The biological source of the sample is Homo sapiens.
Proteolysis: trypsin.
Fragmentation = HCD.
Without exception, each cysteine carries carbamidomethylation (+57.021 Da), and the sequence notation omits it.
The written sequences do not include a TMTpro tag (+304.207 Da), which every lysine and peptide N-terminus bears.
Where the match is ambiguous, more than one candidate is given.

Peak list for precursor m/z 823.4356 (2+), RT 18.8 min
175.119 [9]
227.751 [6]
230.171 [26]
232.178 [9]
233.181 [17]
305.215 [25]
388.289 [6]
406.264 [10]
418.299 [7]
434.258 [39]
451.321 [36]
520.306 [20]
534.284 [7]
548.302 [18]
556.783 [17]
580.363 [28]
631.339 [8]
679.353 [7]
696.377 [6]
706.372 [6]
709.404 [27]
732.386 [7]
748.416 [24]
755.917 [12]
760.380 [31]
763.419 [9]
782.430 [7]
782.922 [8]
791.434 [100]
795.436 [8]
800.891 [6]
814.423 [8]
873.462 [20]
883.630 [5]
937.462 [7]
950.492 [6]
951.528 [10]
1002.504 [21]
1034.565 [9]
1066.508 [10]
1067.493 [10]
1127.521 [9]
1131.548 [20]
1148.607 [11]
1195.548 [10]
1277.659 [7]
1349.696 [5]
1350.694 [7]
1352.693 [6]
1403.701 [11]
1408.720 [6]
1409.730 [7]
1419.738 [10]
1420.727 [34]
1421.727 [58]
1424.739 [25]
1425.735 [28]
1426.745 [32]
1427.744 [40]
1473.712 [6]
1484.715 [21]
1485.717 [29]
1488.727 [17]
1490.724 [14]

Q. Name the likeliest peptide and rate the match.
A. ENM(+15.99)ELEEK
Estimated confidence: high, 99%

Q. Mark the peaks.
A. 305.22 whole tag, 406.26 a1, 434.26 b1, 451.32 y1, 520.31 a2, 548.30 b2, 580.36 y2, 631.34 b3-CH4SO, 709.40 y3, 760.38 b4-CH4SO, 791.43 prec-CH4SO++, 814.42 prec-H2O++, 873.46 b5-CH4SO, 937.46 b5, 951.53 y5, 1002.50 b6-CH4SO, 1034.57 y6-CH4SO, 1066.51 b6, 1131.55 b7-CH4SO, 1148.61 y7-CH4SO, 1195.55 b7